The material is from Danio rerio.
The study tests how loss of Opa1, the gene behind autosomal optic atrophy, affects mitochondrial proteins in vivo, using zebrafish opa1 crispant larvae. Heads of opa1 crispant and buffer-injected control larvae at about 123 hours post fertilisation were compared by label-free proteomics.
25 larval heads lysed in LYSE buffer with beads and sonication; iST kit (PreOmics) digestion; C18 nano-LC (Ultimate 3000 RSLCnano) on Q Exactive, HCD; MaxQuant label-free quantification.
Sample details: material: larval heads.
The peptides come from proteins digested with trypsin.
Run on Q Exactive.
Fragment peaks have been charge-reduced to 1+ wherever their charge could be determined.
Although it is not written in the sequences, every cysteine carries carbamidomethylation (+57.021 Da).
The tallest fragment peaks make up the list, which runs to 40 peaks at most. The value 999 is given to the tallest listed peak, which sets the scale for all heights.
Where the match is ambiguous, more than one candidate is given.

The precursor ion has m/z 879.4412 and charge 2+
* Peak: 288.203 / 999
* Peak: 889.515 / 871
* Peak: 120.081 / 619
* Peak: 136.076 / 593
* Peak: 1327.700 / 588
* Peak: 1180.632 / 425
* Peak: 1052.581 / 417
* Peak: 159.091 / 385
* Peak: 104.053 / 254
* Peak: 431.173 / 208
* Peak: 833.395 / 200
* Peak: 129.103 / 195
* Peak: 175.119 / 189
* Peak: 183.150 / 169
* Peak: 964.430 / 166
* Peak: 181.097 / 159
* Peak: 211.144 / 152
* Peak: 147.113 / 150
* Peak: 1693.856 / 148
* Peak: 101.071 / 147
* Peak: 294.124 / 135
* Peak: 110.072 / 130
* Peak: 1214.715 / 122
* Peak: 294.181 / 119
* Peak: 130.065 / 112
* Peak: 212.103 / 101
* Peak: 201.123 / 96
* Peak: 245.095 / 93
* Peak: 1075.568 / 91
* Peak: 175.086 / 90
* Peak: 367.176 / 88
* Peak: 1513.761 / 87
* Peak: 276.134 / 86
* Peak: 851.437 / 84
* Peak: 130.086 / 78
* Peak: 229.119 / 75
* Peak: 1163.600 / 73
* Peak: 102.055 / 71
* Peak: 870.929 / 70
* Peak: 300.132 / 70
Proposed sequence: M(ox)PWFQYPIIYDIR - near certain
Elemental formula: C86H120N18O20S; Monoisotopic mass: 1756.8647 Da; Cleavages seen: 7 of 12; Organism: Danio rerio; Measured neutral mass: 1756.868 Da; Residues the ladder does not order: M1-P2, P7-D11
Fragment ions:
175.119 y1+
288.203 y2+
889.515 y7+
1052.581 y8+
1180.632 y9+
1327.700 y10+
245.095 b2+
431.173 b3+
1163.600 y9-NH3+
181.097 b2-CH4SO+
367.176 b3-CH4SO+
870.929 parent-NH3++
183.150 internal PI-CO
201.123 internal DI-CO
211.144 internal PI
229.119 internal DI
276.134 internal FQ
101.071 imm. Q
104.053 imm. M
120.081 imm. F
136.076 imm. Y
159.091 imm. W